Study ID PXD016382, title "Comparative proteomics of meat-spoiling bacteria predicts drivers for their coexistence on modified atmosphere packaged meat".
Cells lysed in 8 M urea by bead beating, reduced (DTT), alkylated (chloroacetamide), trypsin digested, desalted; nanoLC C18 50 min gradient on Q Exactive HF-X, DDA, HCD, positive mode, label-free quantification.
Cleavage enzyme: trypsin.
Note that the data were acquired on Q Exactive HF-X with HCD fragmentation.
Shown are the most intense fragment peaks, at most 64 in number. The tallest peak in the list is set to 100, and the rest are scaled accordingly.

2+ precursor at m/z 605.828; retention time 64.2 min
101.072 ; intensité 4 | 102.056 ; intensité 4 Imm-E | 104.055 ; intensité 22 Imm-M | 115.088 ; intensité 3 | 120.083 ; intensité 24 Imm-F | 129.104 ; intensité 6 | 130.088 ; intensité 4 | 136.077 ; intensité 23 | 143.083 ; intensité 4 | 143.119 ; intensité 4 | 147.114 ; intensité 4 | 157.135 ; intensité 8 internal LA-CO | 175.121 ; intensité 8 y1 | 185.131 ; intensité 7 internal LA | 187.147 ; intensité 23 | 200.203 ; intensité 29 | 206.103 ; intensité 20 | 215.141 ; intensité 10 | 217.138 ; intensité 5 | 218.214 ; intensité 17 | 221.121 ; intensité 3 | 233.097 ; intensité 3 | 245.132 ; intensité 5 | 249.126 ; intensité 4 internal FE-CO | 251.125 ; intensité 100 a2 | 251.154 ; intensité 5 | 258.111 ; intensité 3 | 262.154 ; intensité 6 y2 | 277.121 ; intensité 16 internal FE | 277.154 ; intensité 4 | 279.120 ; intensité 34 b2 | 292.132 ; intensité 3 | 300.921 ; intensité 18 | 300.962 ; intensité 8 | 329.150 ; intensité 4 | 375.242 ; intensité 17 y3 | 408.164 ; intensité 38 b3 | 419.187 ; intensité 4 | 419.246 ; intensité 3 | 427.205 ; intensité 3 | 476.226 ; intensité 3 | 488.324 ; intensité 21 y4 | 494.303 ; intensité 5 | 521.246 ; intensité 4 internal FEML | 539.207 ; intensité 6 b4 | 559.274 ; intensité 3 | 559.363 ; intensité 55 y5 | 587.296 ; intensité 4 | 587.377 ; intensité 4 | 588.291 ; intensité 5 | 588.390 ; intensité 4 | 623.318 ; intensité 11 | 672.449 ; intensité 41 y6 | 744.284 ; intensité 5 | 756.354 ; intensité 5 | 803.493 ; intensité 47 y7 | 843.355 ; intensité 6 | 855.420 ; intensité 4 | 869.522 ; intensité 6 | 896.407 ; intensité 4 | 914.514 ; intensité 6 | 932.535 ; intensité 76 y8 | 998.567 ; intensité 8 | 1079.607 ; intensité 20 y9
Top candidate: MFEMLAILSR (99%)
Formula: C54H91N13O14S2; Calculated monoisotopic mass: 1209.6250 Da; Cleavages seen: 9 of 9; Source protein: AraC family transcriptional regulator (RAK27_01735, A0AAW9JV71); Residues: 151-160; Species: Carnobacterium maltaromaticum; Precursor neutral mass: 1209.641 Da